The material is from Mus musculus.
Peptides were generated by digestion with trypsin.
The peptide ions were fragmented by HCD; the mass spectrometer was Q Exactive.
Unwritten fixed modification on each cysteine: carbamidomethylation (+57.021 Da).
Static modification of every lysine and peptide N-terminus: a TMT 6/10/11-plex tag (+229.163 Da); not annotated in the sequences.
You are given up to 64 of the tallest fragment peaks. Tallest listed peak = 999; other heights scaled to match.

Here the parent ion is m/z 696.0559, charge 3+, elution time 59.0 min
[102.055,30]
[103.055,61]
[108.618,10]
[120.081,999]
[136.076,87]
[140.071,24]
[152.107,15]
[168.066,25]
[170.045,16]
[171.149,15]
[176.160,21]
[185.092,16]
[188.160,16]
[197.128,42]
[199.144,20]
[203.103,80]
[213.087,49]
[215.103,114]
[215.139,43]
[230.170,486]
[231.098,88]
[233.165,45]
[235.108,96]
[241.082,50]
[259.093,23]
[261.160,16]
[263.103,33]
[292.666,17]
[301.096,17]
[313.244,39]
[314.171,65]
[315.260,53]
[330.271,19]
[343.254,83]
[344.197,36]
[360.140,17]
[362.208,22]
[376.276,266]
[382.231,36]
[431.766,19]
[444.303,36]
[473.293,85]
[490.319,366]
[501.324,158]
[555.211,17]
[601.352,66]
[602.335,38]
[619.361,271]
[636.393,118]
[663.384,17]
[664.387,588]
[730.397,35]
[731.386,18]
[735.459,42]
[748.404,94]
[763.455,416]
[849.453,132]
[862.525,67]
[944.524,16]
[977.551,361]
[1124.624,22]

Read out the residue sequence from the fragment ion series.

The precursor's neutral mass is 2085.146 Da, given m/z 696.0559 and charge 3+.

In the y series, reading runs from the C-terminus and begins at water plus a proton (19.018):
y1 376.276: +357.258 = K(+229.16)
y2 490.319: +114.043 = N
y3 619.361: +129.042 = E
y4 748.404: +129.043 = E
y5 849.453: +101.049 = T
What is left from the last y ion to MH+: 1236.70 = a gap, not read here

b series, read from the N-terminus, beginning at a proton (1.007):
b1 343.254: +342.247 = L/I with the terminal +229.16
b2 444.303: +101.049 = T
b3 501.324: +57.021 = G
b4 664.387: +163.063 = Y
b5 763.455: +99.068 = V
b6 862.525: +99.070 = V
b7 977.551: +115.026 = D
b8 1124.624: +147.073 = F

Given the precursor mass, the b ion at 1124.624 and the y ion at 849.453 break bonds that are 113.08 apart: L/I

Answer: the peptide is ITGYVVDFLTEENK, with calculated mass 2085.140 Da. Telling L from I takes more than these masses.

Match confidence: secure
Fragment annotation: 120.081 imm. F; 664.387 b4; 230.170 cleaved tag; 763.455 b5; 490.319 y2; 977.551 b7; 619.361 y3; 376.276 y1; 501.324 b3; 849.453 y5; 636.393 a4; 215.103 int(VD); 235.108 int(DF-CO); 748.404 y4; 231.098 int(TE); 136.076 imm. Y; 473.293 y2-NH3; 343.254 b1; 203.103 int(TE-CO); 862.525 b6; 601.352 y3-H2O; 314.171 int(VVD); 315.260 a1; 241.082 int(EE-H2O); 213.087 int(TE-H2O); 233.165 int(FL-CO); 215.139 int(LT); 735.459 a5; 197.128 int(LT-H2O); 602.335 y3-NH3; 444.303 b2; 730.397 y4-H2O; 263.103 int(DF); 102.055 imm. E; 259.093 int(EE); 1124.624 b8; 362.208 int(YVV); 199.144 int(VV); 360.140 int(TEE); 261.160 int(FL); 944.524 y6-H2O; 171.149 int(VV-CO)